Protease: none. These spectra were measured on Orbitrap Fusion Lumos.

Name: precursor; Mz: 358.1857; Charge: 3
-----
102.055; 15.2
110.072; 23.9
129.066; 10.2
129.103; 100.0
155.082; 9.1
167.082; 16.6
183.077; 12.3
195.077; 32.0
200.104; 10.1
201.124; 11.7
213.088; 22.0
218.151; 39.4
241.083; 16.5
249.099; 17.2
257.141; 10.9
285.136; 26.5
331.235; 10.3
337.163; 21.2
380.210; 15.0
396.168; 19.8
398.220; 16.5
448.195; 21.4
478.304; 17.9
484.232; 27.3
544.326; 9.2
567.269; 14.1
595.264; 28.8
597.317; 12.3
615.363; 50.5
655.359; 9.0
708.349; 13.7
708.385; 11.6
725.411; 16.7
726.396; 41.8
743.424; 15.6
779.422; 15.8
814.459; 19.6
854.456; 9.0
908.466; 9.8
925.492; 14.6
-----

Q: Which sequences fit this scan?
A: EEAQHFIKA
How sure: 99%

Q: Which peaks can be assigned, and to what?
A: [(102.055, "a1"), (110.072, "imm H"), (201.124, "y2-NH3"), (218.151, "y2"), (241.083, "b2-H2O"), (331.235, "y3"), (337.163, "int(AQH)"), (398.220, "int(HFI)"), (478.304, "y4"), (484.232, "int(AQHF)"), (615.363, "y5"), (726.396, "y6-NH3"), (743.424, "y6"), (814.459, "y7"), (925.492, "y8-H2O")]

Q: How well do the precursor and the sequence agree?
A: Theory gives m/z 358.1856; the error is then +0.3 ppm.